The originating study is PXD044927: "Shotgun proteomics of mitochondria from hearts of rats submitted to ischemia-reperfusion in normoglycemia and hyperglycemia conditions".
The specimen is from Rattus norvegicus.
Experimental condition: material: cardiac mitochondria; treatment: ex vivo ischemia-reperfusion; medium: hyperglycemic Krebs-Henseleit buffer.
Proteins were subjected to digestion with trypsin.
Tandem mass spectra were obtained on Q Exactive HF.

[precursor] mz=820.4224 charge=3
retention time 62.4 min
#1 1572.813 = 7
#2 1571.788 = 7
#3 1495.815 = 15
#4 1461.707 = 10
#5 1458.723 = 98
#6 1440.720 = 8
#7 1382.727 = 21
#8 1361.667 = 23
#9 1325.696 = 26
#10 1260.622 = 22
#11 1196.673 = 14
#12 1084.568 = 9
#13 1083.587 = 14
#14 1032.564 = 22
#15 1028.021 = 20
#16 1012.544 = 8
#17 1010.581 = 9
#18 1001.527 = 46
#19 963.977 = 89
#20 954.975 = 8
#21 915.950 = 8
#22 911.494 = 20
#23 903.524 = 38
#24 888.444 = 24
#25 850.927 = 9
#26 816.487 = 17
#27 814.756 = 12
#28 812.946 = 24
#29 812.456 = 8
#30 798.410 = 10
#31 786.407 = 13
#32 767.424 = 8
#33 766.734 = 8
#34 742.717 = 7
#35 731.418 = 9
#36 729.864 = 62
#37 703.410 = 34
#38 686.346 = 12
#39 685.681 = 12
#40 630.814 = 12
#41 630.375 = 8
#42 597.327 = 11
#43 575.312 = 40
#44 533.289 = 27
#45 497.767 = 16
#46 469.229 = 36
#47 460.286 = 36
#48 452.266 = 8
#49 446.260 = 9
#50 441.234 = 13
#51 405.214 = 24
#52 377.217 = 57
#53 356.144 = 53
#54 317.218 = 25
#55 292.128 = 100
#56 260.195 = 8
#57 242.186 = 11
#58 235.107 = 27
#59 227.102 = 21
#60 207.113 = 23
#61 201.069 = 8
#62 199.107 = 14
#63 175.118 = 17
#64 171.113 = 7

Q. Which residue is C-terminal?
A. Arginine, i.e. R.

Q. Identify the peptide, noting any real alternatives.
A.
#1 YAGLKPEELPTC[Nethylmaleimide]ESLKDTIAR, confident, 99%

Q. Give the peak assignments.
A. 175.118 [y1 +R]; 460.286 [y4 +TIA]; 575.312 [y5 +D]; 703.410 [y6 +K]; 816.487 [y7 +L]; 903.524 [y8 +S]; 452.266 [y8(2+)]; 1032.564 [y9 +E]; 1260.622 [y10 +C[Nethylmaleimide]]; 630.814 [y10(2+)]; 1361.667 [y11 +T]; 1458.723 [y12 +P]; 729.864 [y12(2+)]; 786.407 [y13(2+) +L]; 850.927 [y14(2+) +E]; 963.977 [y16(2+) +PE]; 1028.021 [y17(2+) +K]; 1084.568 [y18(2+) +L]; 235.107 [b2 +YA]; 292.128 [b3 +G]; 405.214 [b4 +L]; 888.444 [b8]; 1001.527 [b9 +L]; 1440.720 [y12-18]; 954.975 [y16-18(2+)]; 207.113 [a2]; 377.217 [a4]; 171.113 [GL internal]; 199.107 [PT internal]; 227.102 [PE internal]; 242.186 [LK internal]; 356.144 [PEE internal]; 441.234 [ELPT internal]; 469.229 [PEEL internal]

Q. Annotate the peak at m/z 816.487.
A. At m/z 816.487: y7, corresponding to the last 7 residues (LKDTIAR), charge 1+.

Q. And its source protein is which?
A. Phosphoglycerate mutase 2 (Pgam2, P16290), residues 142 to 162.